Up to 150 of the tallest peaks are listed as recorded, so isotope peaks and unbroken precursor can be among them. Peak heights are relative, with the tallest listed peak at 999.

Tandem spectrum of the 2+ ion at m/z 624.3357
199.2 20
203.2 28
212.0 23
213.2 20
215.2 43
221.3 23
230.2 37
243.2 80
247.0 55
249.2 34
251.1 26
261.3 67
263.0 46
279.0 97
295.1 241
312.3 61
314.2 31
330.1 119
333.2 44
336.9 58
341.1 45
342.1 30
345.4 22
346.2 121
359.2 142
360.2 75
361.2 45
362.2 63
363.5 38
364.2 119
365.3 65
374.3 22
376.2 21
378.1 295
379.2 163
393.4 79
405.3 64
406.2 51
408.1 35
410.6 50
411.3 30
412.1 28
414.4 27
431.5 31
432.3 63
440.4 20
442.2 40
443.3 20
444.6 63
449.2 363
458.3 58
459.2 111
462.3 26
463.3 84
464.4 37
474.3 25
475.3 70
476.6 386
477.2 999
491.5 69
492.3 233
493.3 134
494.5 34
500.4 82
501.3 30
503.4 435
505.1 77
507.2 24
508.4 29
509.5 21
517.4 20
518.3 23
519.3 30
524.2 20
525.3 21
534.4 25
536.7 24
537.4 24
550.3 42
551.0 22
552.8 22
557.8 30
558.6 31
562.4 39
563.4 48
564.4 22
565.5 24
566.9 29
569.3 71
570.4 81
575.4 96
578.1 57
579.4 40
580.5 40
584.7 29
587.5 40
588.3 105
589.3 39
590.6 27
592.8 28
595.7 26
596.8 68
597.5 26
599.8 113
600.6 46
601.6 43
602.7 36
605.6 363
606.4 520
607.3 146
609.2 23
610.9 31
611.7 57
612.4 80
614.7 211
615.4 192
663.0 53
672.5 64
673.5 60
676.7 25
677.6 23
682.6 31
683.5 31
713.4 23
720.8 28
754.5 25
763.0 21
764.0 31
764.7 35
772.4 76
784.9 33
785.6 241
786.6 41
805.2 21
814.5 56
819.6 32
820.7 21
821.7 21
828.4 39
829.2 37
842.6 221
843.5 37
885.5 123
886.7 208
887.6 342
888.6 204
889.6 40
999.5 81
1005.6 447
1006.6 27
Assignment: LEYGPIVATER
Certainty: near certain
Modified residues: none
Formula: C56H90N14O18
Share of listed intensity explained: 23%
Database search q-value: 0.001
Protein match: DNA topoisomerase 1 (topA, A0ABD7U876)
Species: Bacteroides thetaiotaomicron
Residues the ladder does not order: L1-E2, P5-I6, T9-R11
Peak labels: 215.2 a2, 243.2 b2, 378.1 a3, 405.3 y3, 459.2 y4-NH3, 463.3 b4, 476.6 y4, 503.4 y9++, 575.4 y5, 615.4 parent-H2O++, 754.5 b7-H2O, 772.4 b7, 785.6 y7, 786.6 y7 iso1, 842.6 y8, 1005.6 y9, 1006.6 y9 iso1

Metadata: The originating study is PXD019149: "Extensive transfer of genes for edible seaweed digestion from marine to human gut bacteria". Biological source: Bacteroides thetaiotaomicron. Enzymatic digestion was performed using trypsin. The peptides were measured on LTQ Orbitrap Classic. Fragments were measured at unit resolution, so match them within 0.5 m/z.